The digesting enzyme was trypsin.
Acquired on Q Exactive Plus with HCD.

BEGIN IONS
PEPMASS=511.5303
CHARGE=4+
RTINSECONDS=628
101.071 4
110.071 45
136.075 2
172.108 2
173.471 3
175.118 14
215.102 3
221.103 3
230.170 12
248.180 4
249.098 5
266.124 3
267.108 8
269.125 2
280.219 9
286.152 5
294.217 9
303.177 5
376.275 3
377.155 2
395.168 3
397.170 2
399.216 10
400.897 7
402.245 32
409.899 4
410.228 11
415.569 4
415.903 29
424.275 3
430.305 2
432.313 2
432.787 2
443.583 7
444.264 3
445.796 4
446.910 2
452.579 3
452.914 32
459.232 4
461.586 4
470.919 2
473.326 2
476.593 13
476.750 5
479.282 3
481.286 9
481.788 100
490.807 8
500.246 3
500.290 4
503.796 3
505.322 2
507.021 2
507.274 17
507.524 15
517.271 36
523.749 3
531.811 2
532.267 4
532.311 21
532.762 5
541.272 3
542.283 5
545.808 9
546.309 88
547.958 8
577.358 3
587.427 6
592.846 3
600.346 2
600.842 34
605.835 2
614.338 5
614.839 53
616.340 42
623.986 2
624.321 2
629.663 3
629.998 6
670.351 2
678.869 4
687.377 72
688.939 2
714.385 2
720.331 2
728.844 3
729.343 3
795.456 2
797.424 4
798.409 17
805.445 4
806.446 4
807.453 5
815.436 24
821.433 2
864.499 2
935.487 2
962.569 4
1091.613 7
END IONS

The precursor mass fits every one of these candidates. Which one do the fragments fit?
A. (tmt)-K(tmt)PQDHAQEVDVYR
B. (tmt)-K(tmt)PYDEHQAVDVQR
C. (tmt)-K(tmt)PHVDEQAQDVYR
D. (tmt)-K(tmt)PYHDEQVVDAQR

B, that is, (tmt)-K(tmt)PYDEHQAVDVQR.

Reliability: near certain
Peak assignments: y_1 at 175.12, y_2 at 303.18, y_3 at 402.25, y_4 at 517.27, y_5 at 616.34, y_6 at 687.38, y_7 at 815.44, y_8++ at 476.75, y_9++ at 541.27, y_12++ at 728.84, b_1 at 587.43, b_1++ at 294.22, b_3++ at 424.28, b_4 at 962.57, b_4++ at 481.79, b_5 at 1091.61, b_5++ at 546.31, b_6++ at 614.84, b_6+++ at 410.23, b_7++ at 678.87, b_7+++ at 452.91, b_8++ at 714.39, b_8+++ at 476.59, b_10++ at 821.43, b_10+++ at 547.96, y_2-NH3 at 286.15, y_4-NH3 at 500.25, y_6-NH3 at 670.35, y_7-H2O at 797.42, y_7-NH3 at 798.41, y_7-H2O++ at 399.22, y_9-H2O++ at 532.27, y_9-NH3++ at 532.76, y_12-NH3++ at 720.33, b_6-H2O++ at 605.84, prec-NH3++++ at 507.27, int(VD) at 215.10, int(EH-H2O) at 249.10, int(HQ) at 266.12, int(EH) at 267.11, int(EHQ-H2O) at 377.16, int(EHQ) at 395.17, imm. Q at 101.07, imm. H at 110.07, imm. Y at 136.08, whole tag at 230.17, prec-NH3++++ isotope at 507.52, y_12++ isotope at 729.34